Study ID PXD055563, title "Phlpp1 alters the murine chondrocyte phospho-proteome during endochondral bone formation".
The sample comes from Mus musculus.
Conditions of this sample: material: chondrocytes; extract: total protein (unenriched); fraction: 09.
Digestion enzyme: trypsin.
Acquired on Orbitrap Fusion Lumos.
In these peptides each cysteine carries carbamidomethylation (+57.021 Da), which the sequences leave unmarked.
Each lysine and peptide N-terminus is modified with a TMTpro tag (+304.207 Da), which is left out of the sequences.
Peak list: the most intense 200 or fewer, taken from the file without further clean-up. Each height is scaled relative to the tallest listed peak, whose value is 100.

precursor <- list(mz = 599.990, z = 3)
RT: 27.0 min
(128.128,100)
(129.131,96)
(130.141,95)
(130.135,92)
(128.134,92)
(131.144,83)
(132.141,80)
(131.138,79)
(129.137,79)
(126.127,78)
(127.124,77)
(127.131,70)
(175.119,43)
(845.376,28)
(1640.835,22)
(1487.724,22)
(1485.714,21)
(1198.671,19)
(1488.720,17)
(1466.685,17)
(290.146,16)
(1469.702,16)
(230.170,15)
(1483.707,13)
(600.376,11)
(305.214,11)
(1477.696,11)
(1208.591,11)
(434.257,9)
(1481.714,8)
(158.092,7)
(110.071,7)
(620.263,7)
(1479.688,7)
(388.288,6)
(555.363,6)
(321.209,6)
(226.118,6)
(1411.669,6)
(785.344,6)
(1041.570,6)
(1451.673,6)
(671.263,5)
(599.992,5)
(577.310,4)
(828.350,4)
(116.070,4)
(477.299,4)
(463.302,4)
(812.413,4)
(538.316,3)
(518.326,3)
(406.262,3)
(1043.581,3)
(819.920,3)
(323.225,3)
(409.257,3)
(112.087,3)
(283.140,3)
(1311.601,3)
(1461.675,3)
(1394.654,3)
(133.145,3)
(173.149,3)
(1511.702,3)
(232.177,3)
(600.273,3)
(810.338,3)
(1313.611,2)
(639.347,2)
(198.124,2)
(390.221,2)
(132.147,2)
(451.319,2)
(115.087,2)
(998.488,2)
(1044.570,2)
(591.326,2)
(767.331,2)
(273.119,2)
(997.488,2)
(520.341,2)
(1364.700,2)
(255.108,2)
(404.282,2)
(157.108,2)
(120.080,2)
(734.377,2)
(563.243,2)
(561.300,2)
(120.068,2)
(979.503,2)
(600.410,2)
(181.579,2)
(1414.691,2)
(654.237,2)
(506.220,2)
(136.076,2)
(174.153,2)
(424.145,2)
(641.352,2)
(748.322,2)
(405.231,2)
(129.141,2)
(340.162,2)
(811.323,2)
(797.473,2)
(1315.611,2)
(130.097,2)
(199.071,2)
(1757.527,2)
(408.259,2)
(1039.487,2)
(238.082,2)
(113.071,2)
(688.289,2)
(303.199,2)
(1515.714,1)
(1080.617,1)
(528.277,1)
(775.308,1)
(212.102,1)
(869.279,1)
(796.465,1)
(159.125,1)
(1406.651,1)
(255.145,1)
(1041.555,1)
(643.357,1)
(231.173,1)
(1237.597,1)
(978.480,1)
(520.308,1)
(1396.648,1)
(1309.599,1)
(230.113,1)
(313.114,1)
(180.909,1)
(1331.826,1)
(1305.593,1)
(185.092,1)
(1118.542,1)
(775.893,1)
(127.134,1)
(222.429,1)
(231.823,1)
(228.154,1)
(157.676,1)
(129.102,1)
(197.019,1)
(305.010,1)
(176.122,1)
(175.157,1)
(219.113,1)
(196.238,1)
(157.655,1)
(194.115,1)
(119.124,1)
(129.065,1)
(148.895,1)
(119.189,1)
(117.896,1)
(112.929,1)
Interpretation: ESKPQGGSEDR
Confidence: 99%
Mods: only the fixed ones; Calculated monoisotopic mass: 1796.9514 Da; Cleavages seen: 9 of 10; Precursor neutral mass: 1796.948 Da; Stretches of unproven order: S8-E9
Peak assignments:
- reporter ion, 128.13
- reporter ion, 129.13
- reporter ion, 130.14
- reporter ion, 130.14
- reporter ion, 128.13
- reporter ion, 131.14
- reporter ion, 132.14
- reporter ion, 131.14
- reporter ion, 129.14
- reporter ion, 126.13
- reporter ion, 127.12
- reporter ion, 127.13
- y1, 175.12
- y8, 845.38
- y2, 290.15
- whole tag, 305.21
- b1, 434.26
- y1-NH3, 158.09
- y6, 620.26
- prec+++, 599.99
- y8-NH3, 828.35
- b3++, 477.30
- a1, 406.26
- imm. R-NH3, 112.09
- int PQG, 283.14
- reporter ion, 133.15
- y9++, 639.35
- reporter ion, 132.15
- y2-NH3, 273.12
- y10, 1364.70
- y1-H2O, 157.11
- y5, 563.24
- y4, 506.22
- y7, 748.32
- reporter ion, 129.14
- int PQGG, 340.16
- reporter ion, 127.13
- y1 13C, 176.12